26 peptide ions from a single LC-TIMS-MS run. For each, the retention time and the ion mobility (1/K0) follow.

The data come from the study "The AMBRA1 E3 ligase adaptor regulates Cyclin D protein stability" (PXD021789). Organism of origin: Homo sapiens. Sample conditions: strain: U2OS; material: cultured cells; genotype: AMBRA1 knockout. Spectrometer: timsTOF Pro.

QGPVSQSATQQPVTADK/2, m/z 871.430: 8.4 min, 1/K0 1.080
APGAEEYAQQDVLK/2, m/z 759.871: 14.8 min, 1/K0 1.029
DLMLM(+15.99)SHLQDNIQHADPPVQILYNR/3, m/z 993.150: 28.8 min, 1/K0 1.079
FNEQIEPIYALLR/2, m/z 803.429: 31.2 min, 1/K0 1.063
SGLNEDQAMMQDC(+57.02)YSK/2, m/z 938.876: 14.7 min, 1/K0 1.116
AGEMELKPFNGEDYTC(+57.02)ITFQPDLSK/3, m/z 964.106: 26.8 min, 1/K0 1.031
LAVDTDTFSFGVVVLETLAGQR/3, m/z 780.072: 44.9 min, 1/K0 1.029
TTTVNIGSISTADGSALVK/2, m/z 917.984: 21.7 min, 1/K0 1.140
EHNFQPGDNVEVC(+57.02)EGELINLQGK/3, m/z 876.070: 22.3 min, 1/K0 0.991
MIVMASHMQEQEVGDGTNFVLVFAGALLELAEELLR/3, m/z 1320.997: 47.3 min, 1/K0 1.187
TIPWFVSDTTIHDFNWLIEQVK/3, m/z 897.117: 40.6 min, 1/K0 0.999
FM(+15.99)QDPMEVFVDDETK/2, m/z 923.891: 24.6 min, 1/K0 1.116
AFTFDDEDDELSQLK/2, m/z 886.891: 23.5 min, 1/K0 1.117
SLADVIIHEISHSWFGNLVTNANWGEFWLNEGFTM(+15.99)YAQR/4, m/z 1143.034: 46.9 min, 1/K0 1.033
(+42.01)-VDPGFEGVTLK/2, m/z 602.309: 17.6 min, 1/K0 0.921
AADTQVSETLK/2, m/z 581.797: 8.4 min, 1/K0 0.905
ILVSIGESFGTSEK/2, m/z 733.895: 21.8 min, 1/K0 1.037
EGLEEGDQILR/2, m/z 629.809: 15.8 min, 1/K0 0.913
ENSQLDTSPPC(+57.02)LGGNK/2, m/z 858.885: 13.6 min, 1/K0 1.066
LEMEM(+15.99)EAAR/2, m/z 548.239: 7.7 min, 1/K0 0.881
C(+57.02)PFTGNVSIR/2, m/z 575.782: 15.1 min, 1/K0 0.919
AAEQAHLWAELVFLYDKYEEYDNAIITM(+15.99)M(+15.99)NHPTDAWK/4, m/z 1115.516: 39.3 min, 1/K0 1.156
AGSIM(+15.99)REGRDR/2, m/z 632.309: 19.2 min, 1/K0 0.992
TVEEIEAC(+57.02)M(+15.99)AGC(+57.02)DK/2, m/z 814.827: 10.1 min, 1/K0 1.032
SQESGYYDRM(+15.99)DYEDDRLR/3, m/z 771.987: 11.5 min, 1/K0 0.937
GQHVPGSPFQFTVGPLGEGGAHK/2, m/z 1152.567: 22.4 min, 1/K0 1.257